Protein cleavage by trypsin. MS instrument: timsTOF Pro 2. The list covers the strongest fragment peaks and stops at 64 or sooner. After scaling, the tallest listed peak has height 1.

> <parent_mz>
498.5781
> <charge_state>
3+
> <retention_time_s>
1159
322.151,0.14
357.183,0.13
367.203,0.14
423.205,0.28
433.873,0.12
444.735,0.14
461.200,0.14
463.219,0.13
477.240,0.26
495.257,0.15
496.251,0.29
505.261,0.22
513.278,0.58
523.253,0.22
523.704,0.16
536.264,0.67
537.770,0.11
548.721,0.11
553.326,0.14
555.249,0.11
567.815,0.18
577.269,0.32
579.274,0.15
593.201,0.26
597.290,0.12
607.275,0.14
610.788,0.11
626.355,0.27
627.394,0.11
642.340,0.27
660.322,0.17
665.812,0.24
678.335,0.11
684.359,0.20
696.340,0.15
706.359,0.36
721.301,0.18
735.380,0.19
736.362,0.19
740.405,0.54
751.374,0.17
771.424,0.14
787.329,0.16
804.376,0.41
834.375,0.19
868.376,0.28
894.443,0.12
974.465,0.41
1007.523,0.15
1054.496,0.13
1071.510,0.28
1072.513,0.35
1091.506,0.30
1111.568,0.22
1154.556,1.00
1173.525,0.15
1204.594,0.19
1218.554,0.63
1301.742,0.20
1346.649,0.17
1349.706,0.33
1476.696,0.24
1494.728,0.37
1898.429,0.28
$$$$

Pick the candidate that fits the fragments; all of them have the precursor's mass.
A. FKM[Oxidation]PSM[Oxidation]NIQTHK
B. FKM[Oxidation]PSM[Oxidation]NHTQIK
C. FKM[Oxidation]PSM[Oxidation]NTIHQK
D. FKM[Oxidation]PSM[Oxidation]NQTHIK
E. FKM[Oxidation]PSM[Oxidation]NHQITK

FKM[Oxidation]PSM[Oxidation]NIQTHK (A). Number of matched b and y ions: 11 for A, 9 for B, 9 for C, 9 for D and 9 for E.

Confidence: 0.99
Peak annotations:
- y4, 513.28
- y5 +I, 626.36
- y6 +N, 740.41
- y8 +SM[Oxidation], 974.47
- y9 +P, 1071.51
- y9++, 536.26
- y10 +M[Oxidation], 1218.55
- y11 +K, 1346.65
- b3 +FKM[Oxidation], 423.21
- b7, 868.38
- b9++ +IQ, 555.25
- y3-H2O, 367.20
- y4-NH3, 496.25
- y9-CH4SO, 1007.52
- y9-NH3, 1054.50
- y10-CH4SO, 1154.56
- b9-H2O, 1091.51
- b11-NH3++, 665.81
- y9 M+1, 1072.51